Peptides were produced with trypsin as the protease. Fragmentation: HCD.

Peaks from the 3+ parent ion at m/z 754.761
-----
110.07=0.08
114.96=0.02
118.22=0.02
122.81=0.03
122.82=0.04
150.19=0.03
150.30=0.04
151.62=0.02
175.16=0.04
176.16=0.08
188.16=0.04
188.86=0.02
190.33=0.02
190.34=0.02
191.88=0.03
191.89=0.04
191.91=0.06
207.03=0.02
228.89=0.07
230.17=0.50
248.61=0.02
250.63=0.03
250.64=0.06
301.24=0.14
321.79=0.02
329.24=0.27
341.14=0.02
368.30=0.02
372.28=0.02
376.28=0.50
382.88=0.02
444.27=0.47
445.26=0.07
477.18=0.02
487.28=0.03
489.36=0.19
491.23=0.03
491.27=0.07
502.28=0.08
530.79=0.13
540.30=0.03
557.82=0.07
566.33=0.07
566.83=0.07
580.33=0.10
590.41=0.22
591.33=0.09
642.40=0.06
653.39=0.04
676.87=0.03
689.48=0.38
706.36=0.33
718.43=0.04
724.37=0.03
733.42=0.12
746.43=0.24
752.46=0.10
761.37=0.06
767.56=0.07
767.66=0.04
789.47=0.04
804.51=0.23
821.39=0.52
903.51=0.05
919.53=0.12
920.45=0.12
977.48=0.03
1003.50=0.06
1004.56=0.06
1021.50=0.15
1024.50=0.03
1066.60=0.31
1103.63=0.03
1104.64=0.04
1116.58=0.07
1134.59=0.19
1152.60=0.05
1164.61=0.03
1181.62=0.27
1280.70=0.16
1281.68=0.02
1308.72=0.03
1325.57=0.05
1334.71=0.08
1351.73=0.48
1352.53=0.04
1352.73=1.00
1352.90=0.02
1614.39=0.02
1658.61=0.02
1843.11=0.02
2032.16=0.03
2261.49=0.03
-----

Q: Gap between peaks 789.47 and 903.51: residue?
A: The residue matching the gap of 114.04 is asparagine (N), residue mass 114.04.

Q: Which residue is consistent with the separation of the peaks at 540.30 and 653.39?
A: The gap equals 113.09 and corresponds to leucine or isoleucine (L/I), which has a residue mass of 113.08.

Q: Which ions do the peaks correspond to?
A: y1 +K(tmt) 376.28, y2 +L 489.36, y4 +ND 718.43, y5 +A 789.47, y6 +N 903.51, y7 +T 1004.56, y8 +V 1103.63, b2 +(tmt)-FY 540.30, b3 +L 653.39, b4 +V 752.46, b5(2+) +H 445.26, b6(2+) +N 502.28, b7(2+) +G 530.79, b8(2+) +V 580.33, immonium H 110.07, whole tag 230.17

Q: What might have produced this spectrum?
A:
* (tmt)-FYLVHNGVVTNANDLK(tmt), probability 99%
Probable co-eluting peptide: (tmt)-VDFDDVTIK(tmt), 2+, precursor 755.44. Ions: b2 444.27, y3 590.41, b3 591.33, y4 689.48, b4 706.36, y5 804.51, b5 821.39, y6 919.53, b7 1021.50, y7 1066.60, b8 1134.59, y8 1181.62